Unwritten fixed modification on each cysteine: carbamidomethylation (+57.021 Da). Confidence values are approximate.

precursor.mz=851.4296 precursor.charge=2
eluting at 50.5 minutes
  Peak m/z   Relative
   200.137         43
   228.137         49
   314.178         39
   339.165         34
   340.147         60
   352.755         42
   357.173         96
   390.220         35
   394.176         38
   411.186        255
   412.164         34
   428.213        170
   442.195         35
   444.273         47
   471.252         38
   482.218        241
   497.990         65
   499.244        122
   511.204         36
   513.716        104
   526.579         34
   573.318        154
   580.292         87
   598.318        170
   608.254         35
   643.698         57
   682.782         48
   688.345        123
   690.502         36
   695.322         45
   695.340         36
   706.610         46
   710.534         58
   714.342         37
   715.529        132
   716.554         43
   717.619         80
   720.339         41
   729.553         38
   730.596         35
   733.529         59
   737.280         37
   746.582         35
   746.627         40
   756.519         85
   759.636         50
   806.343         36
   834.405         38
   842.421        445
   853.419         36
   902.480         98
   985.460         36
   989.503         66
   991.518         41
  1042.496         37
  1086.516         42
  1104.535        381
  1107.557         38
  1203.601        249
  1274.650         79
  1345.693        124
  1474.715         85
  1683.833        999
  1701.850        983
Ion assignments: 200.137 a_2, 228.137 b_2, 339.165 b_3-H2O, 340.147 b_3-NH3, 357.173 b_3, 411.186 b_4-NH3, 428.213 b_4, 444.273 y_4, 471.252 a_5, 482.218 b_5-NH3, 499.244 b_5, 573.318 y_5, 598.318 b_6, 688.345 y_6, 695.340 b_7-H2O, 842.421 p-H2O^2+, 902.480 y_8, 989.503 y_9, 1086.516 y_10-H2O, 1104.535 y_10, 1203.601 y_11, 1274.650 y_12, 1345.693 y_13, 1474.715 y_14, 1701.850 p
Best hit: QVEAAVDSTLDETPVK
How sure: 99%
Formula: C72H120N18O29; Share of listed intensity explained: 60%; Backbone bonds with an ion: 10 of 15; Protein match: PIN2 (TERF1) interacting telomerase inhibitor 1 (PINX1, Q3T0T3)

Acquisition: Material from Bos taurus was analysed. The sample: material: pool of 4 embryos; time: blastocyst. The digesting enzyme was trypsin. Instrument = timsTOF.